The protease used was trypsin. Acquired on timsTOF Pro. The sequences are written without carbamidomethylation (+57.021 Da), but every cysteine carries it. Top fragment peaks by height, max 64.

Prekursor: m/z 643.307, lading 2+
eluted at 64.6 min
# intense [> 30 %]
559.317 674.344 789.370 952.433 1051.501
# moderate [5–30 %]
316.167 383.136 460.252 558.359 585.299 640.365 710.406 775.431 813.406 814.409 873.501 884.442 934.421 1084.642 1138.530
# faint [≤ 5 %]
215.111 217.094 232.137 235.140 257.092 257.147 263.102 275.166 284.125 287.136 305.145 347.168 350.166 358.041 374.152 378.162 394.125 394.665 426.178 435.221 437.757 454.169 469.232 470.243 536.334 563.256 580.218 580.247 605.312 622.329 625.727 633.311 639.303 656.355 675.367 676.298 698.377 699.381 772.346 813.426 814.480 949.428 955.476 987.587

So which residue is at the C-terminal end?
Residue: arginine (R).

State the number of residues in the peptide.
It has 11 residues.

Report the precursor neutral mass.
Applying (m/z − 1.00728) × 2 yields 1284.599 Da.

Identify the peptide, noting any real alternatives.
FSVYDDVLDGR, 99%

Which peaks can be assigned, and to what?
m/z 215.111: y2-NH3+
m/z 217.094: b2-H2O+
m/z 232.137: y2+
m/z 316.167: b3-H2O+
m/z 347.168: y3+
m/z 378.162: internal-VYD
m/z 394.125: internal-YDD
m/z 460.252: y4+
m/z 559.317: y5+
m/z 674.344: y6+
m/z 772.346: y7-NH3+
m/z 789.370: y7+
m/z 934.421: y8-H2O+
m/z 952.433: y8+
m/z 1051.501: y9+
m/z 1138.530: y10+

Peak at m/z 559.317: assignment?
Identity of m/z 559.317: y5+ - the last 5 residues (VLDGR), charge 1+.